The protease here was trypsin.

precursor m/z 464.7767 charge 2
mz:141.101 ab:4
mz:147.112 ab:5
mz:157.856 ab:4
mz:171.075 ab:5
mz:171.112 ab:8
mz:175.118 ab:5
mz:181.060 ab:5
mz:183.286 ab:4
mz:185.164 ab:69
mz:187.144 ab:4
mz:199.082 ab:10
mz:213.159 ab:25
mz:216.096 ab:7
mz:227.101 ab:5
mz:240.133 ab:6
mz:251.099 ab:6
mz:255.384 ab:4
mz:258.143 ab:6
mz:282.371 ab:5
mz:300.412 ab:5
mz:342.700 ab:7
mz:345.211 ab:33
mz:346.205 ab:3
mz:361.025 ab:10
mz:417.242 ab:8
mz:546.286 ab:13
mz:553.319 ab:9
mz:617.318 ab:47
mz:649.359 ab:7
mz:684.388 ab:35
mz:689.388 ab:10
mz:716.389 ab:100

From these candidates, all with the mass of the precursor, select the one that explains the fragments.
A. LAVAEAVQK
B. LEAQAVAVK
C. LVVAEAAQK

Answer: C

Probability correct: 99%
Annotation:
ion	m/z
y1	147.112
int(VA)	171.112
a2	185.164
b2	213.159
y2-17	258.143
y3	346.205
y4	417.242
y5	546.286
y6	617.318
y7	716.389